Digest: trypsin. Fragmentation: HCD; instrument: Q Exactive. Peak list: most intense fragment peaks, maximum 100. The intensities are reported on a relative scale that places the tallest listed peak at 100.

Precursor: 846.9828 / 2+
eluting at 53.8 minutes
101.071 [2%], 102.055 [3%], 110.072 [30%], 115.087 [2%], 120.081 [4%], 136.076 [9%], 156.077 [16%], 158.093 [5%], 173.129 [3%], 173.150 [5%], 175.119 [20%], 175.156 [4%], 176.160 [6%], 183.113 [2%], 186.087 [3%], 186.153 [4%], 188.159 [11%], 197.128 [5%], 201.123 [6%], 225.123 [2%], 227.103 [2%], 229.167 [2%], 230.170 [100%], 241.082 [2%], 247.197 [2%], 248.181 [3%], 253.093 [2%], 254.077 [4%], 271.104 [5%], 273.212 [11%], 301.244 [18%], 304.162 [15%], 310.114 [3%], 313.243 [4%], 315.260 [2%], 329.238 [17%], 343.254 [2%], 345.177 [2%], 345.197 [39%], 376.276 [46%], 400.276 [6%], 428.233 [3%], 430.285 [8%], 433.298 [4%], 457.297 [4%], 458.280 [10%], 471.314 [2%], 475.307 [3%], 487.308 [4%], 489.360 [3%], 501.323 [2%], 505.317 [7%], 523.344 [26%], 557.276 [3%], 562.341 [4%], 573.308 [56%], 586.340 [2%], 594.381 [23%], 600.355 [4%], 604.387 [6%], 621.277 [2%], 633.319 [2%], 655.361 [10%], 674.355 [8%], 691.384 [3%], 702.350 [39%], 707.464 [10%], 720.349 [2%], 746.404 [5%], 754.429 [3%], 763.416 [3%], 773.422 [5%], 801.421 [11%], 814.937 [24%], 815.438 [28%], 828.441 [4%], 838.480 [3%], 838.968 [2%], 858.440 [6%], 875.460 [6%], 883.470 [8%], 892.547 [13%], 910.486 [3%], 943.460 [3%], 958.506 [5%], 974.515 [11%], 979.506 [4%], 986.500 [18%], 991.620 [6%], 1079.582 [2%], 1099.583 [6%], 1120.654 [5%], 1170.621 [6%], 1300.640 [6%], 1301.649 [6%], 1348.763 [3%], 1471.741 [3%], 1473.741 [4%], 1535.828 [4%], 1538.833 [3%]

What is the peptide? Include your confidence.
(+229.16)-DLDEVGQLAFK(+229.16) (confidence 99%)

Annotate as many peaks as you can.
376.276 (y1); 523.344 (y2); 594.381 (y3); 707.464 (y4); 892.547 (y6); 991.620 (y7); 1120.654 (y8); 1348.763 (y10); 345.197 (b1); 458.280 (b2); 573.308 (b3); 702.350 (b4); 801.421 (b5); 858.440 (b6); 986.500 (b7); 1099.583 (b8); 1170.621 (b9); 430.285 (a2); 674.355 (a4); 773.422 (a5); 958.506 (a7); 101.071 (imm(Q)); 102.055 (imm(E)); 120.081 (imm(F)); 230.170 (intact tag)
Looks chimeric with: (+229.16)-VAGM(+15.99)DVELTVEER, 2+, precursor 846.94. Ions: 175.119 (y1); 304.162 (y2); 400.276 (b2); 457.297 (b3); 633.319 (y5); 746.404 (y6); 974.515 (y8)